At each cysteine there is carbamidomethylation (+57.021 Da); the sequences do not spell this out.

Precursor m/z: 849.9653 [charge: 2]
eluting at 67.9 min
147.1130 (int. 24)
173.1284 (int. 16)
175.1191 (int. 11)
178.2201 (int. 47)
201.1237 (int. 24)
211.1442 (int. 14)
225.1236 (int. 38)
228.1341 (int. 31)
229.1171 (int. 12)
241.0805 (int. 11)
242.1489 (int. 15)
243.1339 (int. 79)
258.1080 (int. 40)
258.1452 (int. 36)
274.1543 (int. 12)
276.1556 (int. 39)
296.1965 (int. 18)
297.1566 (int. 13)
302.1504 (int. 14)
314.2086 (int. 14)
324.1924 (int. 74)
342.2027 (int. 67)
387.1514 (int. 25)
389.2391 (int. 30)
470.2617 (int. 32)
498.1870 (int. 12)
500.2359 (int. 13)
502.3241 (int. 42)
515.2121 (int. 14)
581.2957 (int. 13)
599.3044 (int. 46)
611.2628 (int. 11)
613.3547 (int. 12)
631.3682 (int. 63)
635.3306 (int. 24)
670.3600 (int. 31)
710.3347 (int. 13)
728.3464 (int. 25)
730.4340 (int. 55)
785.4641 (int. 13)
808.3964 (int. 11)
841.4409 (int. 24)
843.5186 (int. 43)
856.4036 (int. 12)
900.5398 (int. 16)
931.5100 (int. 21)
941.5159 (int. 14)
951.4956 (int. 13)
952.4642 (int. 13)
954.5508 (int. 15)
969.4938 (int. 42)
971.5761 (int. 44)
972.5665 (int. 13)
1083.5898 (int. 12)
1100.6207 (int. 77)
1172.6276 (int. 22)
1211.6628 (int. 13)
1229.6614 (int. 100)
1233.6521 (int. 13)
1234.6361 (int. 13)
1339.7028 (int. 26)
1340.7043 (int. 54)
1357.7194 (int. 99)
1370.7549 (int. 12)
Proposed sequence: [Formyl]-LTVQEEQIVELIEK, fair, 75%; or LT[Formyl]VQEEQIVELIEK, speculative, 10%
These differ only in where the modification sits.
Protein's organism: Homo sapiens
Matched peaks, assuming the first: y1+ at 147.1130; int TV-CO at 173.1284; int TV at 201.1237; b2-H2O+ at 225.1236; int VQ at 228.1341; int VE at 229.1171; int QI at 242.1489; b2+ at 243.1339; int QE at 258.1080; y2-H2O+ at 258.1452; y2+ at 276.1556; a3+ at 314.2086; b3-H2O+ at 324.1924; b3+ at 342.2027; int QEE at 387.1514; y3+ at 389.2391; b4+ at 470.2617; int EEQI at 500.2359; y4+ at 502.3241; int QEEQ at 515.2121; b5-H2O+ at 581.2957; b5+ at 599.3044; y5-H2O+ at 613.3547; y5+ at 631.3682; y11-H2O++ at 670.3600; b6-H2O+ at 710.3347; b6+ at 728.3464; y6+ at 730.4340; precursor-NH3++ at 841.4409; y7+ at 843.5186; b7+ at 856.4036; b8-NH3+ at 952.4642; y8-NH3+ at 954.5508; b8+ at 969.4938; y8+ at 971.5761; y9-NH3+ at 1083.5898; y9+ at 1100.6207; y10-H2O+ at 1211.6628; y10+ at 1229.6614; y11-H2O+ at 1339.7028; y11-NH3+ at 1340.7043; y11+ at 1357.7194

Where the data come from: In terms of species, the sample is from Homo sapiens. Sample conditions: strain: HEK-293T; material: cells; genotype: Flag-CDK4 overexpression; treatment: anti-Flag immunoprecipitation; time: 48 h after transfection; extract: Flag M2-agarose pull-down, SDS-PAGE. The protease here was trypsin. Spectra were recorded on Orbitrap Fusion Lumos using HCD fragmentation.